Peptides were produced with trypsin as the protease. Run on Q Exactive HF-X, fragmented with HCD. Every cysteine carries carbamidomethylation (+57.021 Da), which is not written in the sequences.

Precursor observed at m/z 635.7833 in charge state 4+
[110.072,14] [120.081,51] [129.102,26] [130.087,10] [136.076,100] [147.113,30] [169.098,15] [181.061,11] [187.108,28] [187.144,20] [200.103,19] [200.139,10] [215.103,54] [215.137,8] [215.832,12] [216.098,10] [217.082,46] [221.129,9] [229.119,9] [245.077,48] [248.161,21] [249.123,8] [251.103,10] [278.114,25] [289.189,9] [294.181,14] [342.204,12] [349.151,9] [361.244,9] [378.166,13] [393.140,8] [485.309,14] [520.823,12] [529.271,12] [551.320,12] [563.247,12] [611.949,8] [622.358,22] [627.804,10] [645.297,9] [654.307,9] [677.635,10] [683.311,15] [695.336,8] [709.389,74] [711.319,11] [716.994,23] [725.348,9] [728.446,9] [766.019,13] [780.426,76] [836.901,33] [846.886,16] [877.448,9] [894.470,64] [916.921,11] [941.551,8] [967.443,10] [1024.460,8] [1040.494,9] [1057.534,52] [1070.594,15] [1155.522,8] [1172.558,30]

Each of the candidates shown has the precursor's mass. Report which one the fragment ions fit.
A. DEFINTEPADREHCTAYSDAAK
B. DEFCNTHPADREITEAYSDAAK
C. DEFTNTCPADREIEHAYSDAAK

DEFTNTCPADREIEHAYSDAAK, choice C. Matches (b and y ions) = 7 for A, 7 for B and 14 for C.

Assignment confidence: secure
Ions assigned:
ion	m/z
imm(H)	110.072
imm(F)	120.081
y1-18	129.102
y1-17	130.087
imm(Y)	136.076
y1	147.113
y2-18	200.139
a2	217.082
b2	245.077
y3	289.189
EFT internal	378.166
y17^3	645.297
y6	654.307
y18^3	683.311
y12^2	695.336
y19^3	716.994
y7	725.348
y20^3	766.019
y15^2	836.901
y16^2	916.921
y17^2	967.443
y18^2	1024.460